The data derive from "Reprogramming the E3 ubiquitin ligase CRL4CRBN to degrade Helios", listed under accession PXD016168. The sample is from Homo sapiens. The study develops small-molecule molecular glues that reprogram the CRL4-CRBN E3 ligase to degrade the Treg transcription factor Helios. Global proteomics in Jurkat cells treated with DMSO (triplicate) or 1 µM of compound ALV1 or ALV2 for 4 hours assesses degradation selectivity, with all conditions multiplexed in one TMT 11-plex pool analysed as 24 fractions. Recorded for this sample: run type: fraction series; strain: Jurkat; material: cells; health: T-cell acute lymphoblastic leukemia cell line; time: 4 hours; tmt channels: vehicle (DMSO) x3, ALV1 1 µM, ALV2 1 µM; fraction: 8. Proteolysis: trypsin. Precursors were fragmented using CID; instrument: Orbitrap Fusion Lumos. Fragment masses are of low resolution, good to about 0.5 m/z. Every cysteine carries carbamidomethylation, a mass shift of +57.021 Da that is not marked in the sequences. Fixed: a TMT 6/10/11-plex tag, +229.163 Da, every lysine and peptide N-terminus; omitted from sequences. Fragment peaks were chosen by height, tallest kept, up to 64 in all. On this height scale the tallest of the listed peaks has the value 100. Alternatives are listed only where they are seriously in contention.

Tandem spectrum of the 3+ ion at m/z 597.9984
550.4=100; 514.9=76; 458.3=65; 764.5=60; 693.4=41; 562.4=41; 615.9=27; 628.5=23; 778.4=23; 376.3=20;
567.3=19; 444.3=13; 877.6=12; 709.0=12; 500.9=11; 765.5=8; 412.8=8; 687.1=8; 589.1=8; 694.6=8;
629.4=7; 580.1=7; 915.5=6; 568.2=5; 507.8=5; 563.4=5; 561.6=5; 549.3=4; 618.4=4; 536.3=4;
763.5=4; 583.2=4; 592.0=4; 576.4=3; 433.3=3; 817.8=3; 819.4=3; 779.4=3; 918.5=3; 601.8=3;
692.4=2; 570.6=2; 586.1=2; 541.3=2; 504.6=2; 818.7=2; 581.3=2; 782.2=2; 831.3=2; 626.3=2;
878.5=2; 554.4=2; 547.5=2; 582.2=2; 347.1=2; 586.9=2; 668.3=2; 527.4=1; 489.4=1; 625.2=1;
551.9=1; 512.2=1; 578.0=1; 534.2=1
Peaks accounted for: y1 = 376.3, y2 = 562.4, y3 = 693.4, y4 = 764.5, y5 = 877.6, y6^2+ = 507.8, b4 = 618.4, b5 = 778.4, b6 = 915.5, b6^2+ = 458.3, b7^2+ = 514.9, b8^2+ = 550.4, b9^2+ = 615.9, b10^2+ = 709.0, y2 isotope = 563.4, y4 isotope = 765.5, b5 isotope = 779.4, y5 isotope = 878.5
Top hit: GFLACHLAMWK
Confidence: almost certain, 99%
Elemental formula: C78[13C]8H132N18[15N]2O17S2
Calculated monoisotopic mass: 1790.9730 Da
Explained intensity: 72%
Bond coverage: 7 of 10
Protein match: Protein phosphatase 1D (PPM1D, O15297)
Position in protein: 145-155
Organism: Homo sapiens
Precursor neutral mass: 1790.973 Da